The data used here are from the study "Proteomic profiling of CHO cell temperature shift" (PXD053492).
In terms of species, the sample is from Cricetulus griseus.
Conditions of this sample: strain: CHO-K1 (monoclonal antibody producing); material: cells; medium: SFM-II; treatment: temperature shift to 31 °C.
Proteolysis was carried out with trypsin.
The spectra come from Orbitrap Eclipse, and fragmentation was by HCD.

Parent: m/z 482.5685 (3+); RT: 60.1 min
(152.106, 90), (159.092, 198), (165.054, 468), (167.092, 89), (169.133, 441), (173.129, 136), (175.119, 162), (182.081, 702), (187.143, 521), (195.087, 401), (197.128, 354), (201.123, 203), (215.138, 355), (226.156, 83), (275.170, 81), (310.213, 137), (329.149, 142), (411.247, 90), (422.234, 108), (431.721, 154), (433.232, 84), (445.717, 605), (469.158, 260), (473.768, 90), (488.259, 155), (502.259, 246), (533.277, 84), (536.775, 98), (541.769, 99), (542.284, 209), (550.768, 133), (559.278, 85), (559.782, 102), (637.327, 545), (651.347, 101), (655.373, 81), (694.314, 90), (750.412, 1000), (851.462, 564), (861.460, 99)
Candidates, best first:
1. GHNC(cam)PKPVLNFY, probability 99%
Modifications: carbamidomethylation on C4; Formula: C66H96N18O17S; Monoisotopic mass: 1444.6922 Da; Precursor mass error: -5.9 ppm; Explained intensity: 31%; Bond coverage: 7 of 11; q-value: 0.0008; Protein: Probable ATP-dependent RNA helicase DDX5 (Ddx5, G3HCT4); Species: Cricetulus griseus; Residues whose order the peaks leave open: G1-H2, N3-C4, P5-K6, P7-V8
Interpreted peaks:
167.092,a2
182.081,y1
195.087,b2
310.213,int PVL
329.149,y2
445.717,b8++
469.158,b4
502.259,b9++
550.768,b10-NH3++
559.278,b10++
559.782,b10++ 13C
694.314,b6